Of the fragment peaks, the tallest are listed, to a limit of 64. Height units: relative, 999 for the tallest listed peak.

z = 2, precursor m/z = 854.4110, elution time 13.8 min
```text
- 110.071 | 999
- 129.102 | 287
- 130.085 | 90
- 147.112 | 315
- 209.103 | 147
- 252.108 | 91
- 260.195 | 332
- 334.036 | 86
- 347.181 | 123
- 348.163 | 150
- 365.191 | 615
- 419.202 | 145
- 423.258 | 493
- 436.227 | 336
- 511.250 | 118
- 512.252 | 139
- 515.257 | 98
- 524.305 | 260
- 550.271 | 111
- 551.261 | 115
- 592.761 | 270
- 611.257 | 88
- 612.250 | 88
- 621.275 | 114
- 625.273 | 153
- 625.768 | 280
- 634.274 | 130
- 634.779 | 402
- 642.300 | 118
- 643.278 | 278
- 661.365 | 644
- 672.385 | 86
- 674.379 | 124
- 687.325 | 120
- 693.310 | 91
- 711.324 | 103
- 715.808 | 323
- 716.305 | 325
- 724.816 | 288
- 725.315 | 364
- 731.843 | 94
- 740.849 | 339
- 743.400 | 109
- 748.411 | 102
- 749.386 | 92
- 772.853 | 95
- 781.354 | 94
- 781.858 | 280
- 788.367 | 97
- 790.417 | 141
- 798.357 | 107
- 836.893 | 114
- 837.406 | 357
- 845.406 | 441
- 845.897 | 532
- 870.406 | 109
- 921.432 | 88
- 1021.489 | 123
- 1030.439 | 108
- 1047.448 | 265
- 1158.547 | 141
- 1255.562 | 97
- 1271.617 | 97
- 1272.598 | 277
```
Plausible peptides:
1) INHANHTGSN[+0.9840]HTYLK (almost certain, 99%)
Modified residues: deamidation on N10 | Theoretical neutral mass: 1706.8125 Da | Neutral mass: 1706.807 Da
Peak labels: 110.07 immonium H, 129.10 y1-H2O, 130.09 y1-NH3, 147.11 y1, 209.10 int(HA), 252.11 int(NH), 260.20 y2, 347.18 b3-H2O, 348.16 b3-NH3, 365.19 b3, 419.20 b4-NH3, 423.26 y3, 436.23 b4, 511.25 y9(2+), 515.26 int(HTYL), 524.31 y4, 550.27 b5, 592.76 b11(2+), 634.27 b12-H2O(2+), 634.78 b12-NH3(2+), 643.28 b12(2+), 661.37 y5, 687.33 b6, 715.81 b13-H2O(2+), 716.31 b13-NH3(2+), 724.82 b13(2+), 725.32 b13(2+)+i, 731.84 y13-H2O(2+), 740.85 y13(2+), 772.85 b14-NH3(2+), 781.35 b14(2+), 788.37 b7, 845.41 b8, 845.90 parent-NH3(2+), 1021.49 y9, 1030.44 b10-NH3, 1047.45 b10, 1158.55 y10, 1255.56 y11-NH3, 1272.60 y11

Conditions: The origin of the sample is Homo sapiens. The sample: run type: fraction series; strain: MHCC97H; material: cells; health: hepatocellular carcinoma; method: Q Exactive, data-dependent LC-MS/MS. The method of fragmentation was HCD.